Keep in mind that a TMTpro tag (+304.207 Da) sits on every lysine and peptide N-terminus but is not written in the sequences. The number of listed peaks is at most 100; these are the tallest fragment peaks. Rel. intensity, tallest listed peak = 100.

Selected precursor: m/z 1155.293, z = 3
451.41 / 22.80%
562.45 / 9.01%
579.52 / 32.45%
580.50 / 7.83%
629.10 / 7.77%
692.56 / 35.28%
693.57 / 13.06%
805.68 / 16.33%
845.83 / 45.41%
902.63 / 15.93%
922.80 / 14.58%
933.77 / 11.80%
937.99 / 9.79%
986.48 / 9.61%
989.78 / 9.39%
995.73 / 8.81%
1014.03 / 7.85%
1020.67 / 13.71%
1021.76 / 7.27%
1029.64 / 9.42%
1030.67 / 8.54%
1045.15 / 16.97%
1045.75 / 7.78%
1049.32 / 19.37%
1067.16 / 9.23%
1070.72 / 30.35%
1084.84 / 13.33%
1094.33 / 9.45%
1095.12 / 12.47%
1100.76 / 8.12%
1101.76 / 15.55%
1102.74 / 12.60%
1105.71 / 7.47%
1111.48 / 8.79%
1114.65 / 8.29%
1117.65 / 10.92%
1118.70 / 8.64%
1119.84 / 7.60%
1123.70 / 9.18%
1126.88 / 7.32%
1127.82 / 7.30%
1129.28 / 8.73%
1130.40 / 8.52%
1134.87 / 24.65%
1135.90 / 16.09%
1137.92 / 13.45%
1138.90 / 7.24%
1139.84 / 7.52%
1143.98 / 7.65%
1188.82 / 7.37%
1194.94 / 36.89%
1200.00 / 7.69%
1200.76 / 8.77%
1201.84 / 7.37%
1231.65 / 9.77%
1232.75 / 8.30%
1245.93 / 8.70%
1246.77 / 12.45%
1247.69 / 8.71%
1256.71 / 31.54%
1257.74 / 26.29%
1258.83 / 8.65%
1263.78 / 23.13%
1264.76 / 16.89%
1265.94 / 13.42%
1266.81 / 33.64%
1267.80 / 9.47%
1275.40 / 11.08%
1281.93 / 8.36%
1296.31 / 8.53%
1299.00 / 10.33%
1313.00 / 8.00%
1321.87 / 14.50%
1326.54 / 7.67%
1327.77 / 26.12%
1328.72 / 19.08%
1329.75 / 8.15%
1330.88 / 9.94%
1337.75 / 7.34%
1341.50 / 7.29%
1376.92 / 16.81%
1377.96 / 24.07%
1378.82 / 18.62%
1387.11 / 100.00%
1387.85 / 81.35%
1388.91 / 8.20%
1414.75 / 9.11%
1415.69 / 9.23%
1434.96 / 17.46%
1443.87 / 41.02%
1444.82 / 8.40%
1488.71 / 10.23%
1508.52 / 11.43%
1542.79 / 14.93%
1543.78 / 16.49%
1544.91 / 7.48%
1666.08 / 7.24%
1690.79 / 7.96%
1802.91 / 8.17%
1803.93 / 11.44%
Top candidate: SGPPGEEAQVASQFIADVIENSQIIQK, almost certain, 99%
Modifications: only the fixed ones
Molecular formula: C140[13C]14H249N35[15N]4O50
Monoisotopic mass: 3462.8492 Da
Matched intensity: 43%
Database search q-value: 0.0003
From protein: Exosome complex component RRP43 (EXOSC8, Q96B26)
Protein's organism: Homo sapiens
Ion assignments: 451.41 (y1); 562.45 (y2-NH3); 579.52 (y2); 580.50 (y2 M+1); 629.10 (b10++); 692.56 (y3); 693.57 (y3 M+1); 805.68 (y4); 845.83 (b14++); 933.77 (y5); 1020.67 (y6); 1021.76 (y6 M+1); 1029.64 (b8); 1134.87 (y7); 1135.90 (y7 M+1); 1246.77 (y8-NH3); 1247.69 (y8-NH3 M+1); 1256.71 (b10); 1257.74 (b10 M+1); 1263.78 (y8); 1264.76 (y8 M+1); 1327.77 (b11); 1328.72 (b11 M+1); 1376.92 (y9); 1377.96 (b24-H2O++); 1387.11 (b24++); 1414.75 (b12); 1415.69 (b12 M+1); 1508.52 (y25++); 1542.79 (b13); 1543.78 (b13 M+1)

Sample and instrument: The sample comes from Homo sapiens. The sample: strain: HEK293T; material: cultured cells; extract: AHA-labelled newly synthesized proteins, streptavidin enrichment. Protein cleavage by trypsin. Mass spectrometer: Orbitrap Fusion Lumos. Fragmentation method: CID. Fragments were measured at unit resolution, so match them within 0.5 m/z.